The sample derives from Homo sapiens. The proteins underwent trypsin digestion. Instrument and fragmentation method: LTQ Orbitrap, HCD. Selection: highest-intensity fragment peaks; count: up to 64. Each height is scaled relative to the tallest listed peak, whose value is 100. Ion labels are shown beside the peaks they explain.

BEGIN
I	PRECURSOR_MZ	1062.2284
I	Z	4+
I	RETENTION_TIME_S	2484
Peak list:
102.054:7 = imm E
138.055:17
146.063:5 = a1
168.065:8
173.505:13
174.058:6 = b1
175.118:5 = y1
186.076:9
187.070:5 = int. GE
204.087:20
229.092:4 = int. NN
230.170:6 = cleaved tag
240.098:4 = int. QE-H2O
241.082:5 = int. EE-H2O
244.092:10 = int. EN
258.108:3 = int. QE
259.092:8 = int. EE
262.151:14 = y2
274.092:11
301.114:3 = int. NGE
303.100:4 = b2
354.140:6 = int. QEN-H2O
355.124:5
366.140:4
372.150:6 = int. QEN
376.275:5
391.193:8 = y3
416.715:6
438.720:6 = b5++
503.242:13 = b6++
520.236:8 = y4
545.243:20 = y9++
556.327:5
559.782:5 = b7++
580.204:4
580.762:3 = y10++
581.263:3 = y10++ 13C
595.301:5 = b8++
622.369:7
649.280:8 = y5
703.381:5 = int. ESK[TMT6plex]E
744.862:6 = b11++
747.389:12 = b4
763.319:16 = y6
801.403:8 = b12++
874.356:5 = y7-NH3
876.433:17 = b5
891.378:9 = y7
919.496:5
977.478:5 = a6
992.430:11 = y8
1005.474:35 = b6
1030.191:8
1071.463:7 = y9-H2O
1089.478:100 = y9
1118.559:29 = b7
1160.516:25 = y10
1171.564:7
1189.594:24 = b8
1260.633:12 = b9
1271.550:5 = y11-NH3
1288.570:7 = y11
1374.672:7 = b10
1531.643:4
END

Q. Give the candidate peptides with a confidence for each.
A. [Acetyl]-MESK[TMT6plex]EELAANNLNGENAQQENEGGEQAPTQNEEESR
P(correct): 99%

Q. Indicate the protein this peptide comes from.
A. Protein BEX4 (BEX4, Q9NWD9), residues 1 to 36.